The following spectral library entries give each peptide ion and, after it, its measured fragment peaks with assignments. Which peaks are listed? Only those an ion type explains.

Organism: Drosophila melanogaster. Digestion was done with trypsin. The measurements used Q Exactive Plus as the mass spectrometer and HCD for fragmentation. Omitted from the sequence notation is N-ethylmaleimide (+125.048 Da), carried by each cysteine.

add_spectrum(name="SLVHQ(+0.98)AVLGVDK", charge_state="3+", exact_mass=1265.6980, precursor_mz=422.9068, data={
    830.46: (24, "y(8)"),
    736.40: (32, "b(7)"),
    708.41: (5, "a(7)"),
    701.42: (11, "y(7)"),
    637.33: (48, "b(6)"),
    630.38: (5, "y(6)"),
    619.32: (6, "b(6)-H2O"),
    609.34: (4, "a(6)"),
    590.34: (5, "y(11)^2"),
    566.29: (14, "b(5)"),
    533.80: (29, "y(10)^2"),
    531.31: (40, "y(5)"),
    484.26: (33, "y(9)^2"),
    437.25: (6, "b(4)"),
    437.22: (9, "VHQ(+0.98)A internal"),
    425.25: (4, "b(8)^2"),
    418.23: (74, "y(4)"),
    385.21: (7, "LGVD internal"),
    366.18: (12, "VHQ(+0.98) internal"),
    361.21: (10, "y(3)"),
    338.15: (4, "HQ(+0.98)A internal"),
    267.11: (7, "HQ(+0.98) internal"),
    266.16: (9, "y(5)^2"),
    262.14: (45, "y(2)"),
    244.13: (8, "y(2)-H2O"),
    237.13: (27, "VH internal"),
    213.16: (5, "LV internal"),
    209.14: (6, "VH-CO internal"),
    201.12: (20, "b(2)"),
    185.17: (8, "LV-CO internal"),
    173.13: (100, "a(2)"),
    171.11: (9, "AV internal"),
    157.10: (5, "GV internal"),
    147.11: (36, "y(1)"),
    143.12: (9, "AV-CO internal"),
    130.09: (18, "y(1)-NH3"),
    129.10: (40, "y(1)-H2O"),
    110.07: (30, "H immonium")
})
Posterior probability: 99%